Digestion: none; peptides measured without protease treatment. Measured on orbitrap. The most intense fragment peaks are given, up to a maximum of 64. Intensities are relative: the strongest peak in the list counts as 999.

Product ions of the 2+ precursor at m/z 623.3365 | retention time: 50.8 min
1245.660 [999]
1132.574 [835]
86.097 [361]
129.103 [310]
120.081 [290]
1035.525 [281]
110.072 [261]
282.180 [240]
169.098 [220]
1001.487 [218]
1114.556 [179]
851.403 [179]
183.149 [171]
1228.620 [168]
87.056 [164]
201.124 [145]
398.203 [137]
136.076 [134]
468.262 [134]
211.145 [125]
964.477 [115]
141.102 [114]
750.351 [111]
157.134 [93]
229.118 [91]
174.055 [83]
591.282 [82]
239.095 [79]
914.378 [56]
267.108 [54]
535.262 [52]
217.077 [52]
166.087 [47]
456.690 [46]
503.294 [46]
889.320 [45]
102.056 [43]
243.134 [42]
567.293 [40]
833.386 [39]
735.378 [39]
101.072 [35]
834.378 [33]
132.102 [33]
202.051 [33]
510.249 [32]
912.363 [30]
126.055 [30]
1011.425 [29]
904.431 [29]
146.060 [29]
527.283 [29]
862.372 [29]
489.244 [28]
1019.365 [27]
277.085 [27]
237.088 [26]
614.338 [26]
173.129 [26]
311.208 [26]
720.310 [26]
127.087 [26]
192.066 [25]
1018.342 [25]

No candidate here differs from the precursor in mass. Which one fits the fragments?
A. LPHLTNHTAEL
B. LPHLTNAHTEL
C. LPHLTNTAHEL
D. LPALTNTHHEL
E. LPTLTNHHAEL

D = LPALTNTHHEL.

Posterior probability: 0.99
Peaks accounted for:
- 86.097: immonium L/I
- 87.056: immonium N
- 102.056: immonium E
- 110.072: immonium H
- 132.102: y1
- 141.102: internal PA-CO
- 169.098: internal PA
- 183.149: a2
- 211.145: b2
- 243.134: y2-H2O
- 267.108: internal HE
- 282.180: b3
- 398.203: y3
- 535.262: y4
- 750.351: y6
- 833.386: y7-H2O
- 834.378: y7-NH3
- 851.403: y7
- 964.477: y8
- 1035.525: y9
- 1114.556: b10
- 1132.574: y10
- 1245.660: p